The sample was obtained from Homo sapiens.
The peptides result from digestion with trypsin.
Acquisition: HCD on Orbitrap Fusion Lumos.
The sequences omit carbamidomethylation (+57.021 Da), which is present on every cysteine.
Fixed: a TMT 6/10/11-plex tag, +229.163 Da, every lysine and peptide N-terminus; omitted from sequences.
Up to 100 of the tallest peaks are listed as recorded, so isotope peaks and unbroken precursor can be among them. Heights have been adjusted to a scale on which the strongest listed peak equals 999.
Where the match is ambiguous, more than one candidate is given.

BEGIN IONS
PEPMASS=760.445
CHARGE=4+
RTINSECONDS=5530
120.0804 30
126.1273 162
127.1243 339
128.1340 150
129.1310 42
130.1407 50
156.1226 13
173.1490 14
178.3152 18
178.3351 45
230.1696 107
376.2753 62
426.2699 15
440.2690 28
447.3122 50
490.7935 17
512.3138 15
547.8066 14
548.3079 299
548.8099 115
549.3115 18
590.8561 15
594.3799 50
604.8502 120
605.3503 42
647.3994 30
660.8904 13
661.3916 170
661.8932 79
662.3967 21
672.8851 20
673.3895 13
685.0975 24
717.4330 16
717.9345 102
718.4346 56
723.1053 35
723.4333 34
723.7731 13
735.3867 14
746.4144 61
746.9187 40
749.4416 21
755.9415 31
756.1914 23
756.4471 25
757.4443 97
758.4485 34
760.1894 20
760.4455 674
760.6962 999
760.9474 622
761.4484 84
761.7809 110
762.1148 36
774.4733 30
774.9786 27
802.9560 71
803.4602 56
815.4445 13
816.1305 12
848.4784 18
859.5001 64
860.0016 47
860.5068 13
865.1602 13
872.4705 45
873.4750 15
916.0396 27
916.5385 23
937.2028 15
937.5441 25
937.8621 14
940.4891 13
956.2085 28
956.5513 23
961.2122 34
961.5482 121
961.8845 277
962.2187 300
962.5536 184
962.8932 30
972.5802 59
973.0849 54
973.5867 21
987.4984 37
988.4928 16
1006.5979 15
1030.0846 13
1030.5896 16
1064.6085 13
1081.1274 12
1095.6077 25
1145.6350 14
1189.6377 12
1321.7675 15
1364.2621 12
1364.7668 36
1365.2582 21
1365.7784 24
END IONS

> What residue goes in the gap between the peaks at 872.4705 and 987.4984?
A difference of 115.0279 is observed; it matches aspartate (D), residue mass 115.0269.

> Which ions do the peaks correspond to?
y1 at 376.2753, y2 at 447.3122, y3 at 594.3799, y4 at 757.4443, y5 at 872.4705, y6 at 987.4984, y7²⁺ at 672.8851, y8²⁺ at 746.4144, y9²⁺ at 802.9560, y10²⁺ at 859.5001, y11²⁺ at 916.0396, y12²⁺ at 972.5802, b3²⁺ at 440.2690, b4²⁺ at 490.7935, b5 at 1095.6077, b5²⁺ at 548.3079, b6²⁺ at 604.8502, b7 at 1321.7675, b7²⁺ at 661.3916, b8²⁺ at 717.9345, b9²⁺ at 774.4733, b12³⁺ at 723.1053, precursor-H2O⁴⁺ at 755.9415, precursor-NH3⁴⁺ at 756.1914, precursor⁴⁺ at 760.4455, internal FKDD at 735.3867, imm(F) at 120.0804, whole tag at 230.1696, reporter at 126.1273, reporter at 127.1243, reporter at 128.1340, reporter at 129.1310, reporter at 130.1407, b5²⁺ 13C at 548.8099, b5²⁺ 13C2 at 549.3115, b6²⁺ 13C at 605.3503, b7²⁺ 13C at 661.8932, b7²⁺ 13C2 at 662.3967, y7²⁺ 13C at 673.3895, b8²⁺ 13C at 718.4346, b12³⁺ 13C at 723.4333, b12³⁺ 13C2 at 723.7731, y8²⁺ 13C at 746.9187, precursor-NH3⁴⁺ 13C at 756.4471, y4 13C at 758.4485, precursor⁴⁺ 13C at 760.6962, precursor⁴⁺ 13C2 at 760.9474, b9²⁺ 13C at 774.9786, y9²⁺ 13C at 803.4602, y10²⁺ 13C at 860.0016, y10²⁺ 13C2 at 860.5068, y5 13C at 873.4750, y11²⁺ 13C at 916.5385, y12²⁺ 13C at 973.0849, y12²⁺ 13C2 at 973.5867

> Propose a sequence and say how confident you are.
#1 YKETDLLILFKDDYFAK: confident, 99%

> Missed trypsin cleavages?
Missed cleavages: 2; C-terminal to K2 and K11.